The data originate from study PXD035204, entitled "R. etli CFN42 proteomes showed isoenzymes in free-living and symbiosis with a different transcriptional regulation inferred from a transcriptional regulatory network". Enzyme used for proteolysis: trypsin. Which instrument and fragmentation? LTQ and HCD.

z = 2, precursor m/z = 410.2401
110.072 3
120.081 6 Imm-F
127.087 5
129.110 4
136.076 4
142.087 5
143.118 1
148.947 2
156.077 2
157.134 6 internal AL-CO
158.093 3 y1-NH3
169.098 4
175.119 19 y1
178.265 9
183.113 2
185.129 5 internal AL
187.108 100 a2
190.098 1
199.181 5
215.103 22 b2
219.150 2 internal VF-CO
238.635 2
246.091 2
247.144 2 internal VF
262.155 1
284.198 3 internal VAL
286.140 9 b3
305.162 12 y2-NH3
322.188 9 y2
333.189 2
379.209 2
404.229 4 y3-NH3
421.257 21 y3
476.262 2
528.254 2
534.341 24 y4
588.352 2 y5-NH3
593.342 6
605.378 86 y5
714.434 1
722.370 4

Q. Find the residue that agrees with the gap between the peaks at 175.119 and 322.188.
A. The match is phenylalanine (F): gap 147.069, residue mass 147.068.

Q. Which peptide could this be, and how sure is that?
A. DVALVFR (confidence 98%)

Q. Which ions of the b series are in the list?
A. b2 and b3.